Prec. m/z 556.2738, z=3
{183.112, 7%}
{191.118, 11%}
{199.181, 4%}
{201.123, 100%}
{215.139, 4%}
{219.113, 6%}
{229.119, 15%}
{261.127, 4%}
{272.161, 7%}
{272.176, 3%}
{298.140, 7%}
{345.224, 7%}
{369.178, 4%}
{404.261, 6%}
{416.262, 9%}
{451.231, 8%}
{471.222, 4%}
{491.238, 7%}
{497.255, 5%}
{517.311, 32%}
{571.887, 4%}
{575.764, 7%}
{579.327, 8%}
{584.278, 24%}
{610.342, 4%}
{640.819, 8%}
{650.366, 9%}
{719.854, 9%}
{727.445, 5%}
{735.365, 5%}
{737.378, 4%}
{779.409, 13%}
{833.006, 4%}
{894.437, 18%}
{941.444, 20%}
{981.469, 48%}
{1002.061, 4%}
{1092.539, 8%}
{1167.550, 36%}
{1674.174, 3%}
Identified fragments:
a2+	201.123
y8+	981.469
y9+	1167.550
y9++	584.278
y7+	894.437
b2+	229.119
y6+	779.409
y5+	650.366
y12++	719.854
y4+	579.327
y3+	451.231
y10++	640.819
y8++	491.238
ISA internal	272.161
y9-NH3++	575.764
b3-H2O+	298.140
b4-H2O+	369.178
Proposed peptides:
1. DISAIWSDEAKFER, near certain, 99%
PTMs: none
Calculated monoisotopic mass: 1665.7999 Da
Matched intensity: 67%
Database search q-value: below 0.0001
From protein: Adenylosuccinate lyase (purB, Q8KDQ6)
Location: 9-22
Taxon: Chlorobaculum tepidum
Observed mass: 1665.800 Da
Residues whose order the peaks leave open: D1-I2, S3-A4, F12-R14
Looks chimeric with: LM[Oxidation]VHISEDPLTAVAR (3+, m/z 556.63): b2+ 261.127, y3+ 345.224, y4+ 416.262, b4+ 497.255, y5+ 517.311, b5+ 610.342, y7+ 727.445, b8+ 941.444

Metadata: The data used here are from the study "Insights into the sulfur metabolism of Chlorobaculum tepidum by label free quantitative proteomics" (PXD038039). This one is from Chlorobaculum tepidum TLS. Conditions of this sample: material: whole cell lysate; time: 40 hours post incubation. Proteolysis: trypsin. Fragmentation = HCD.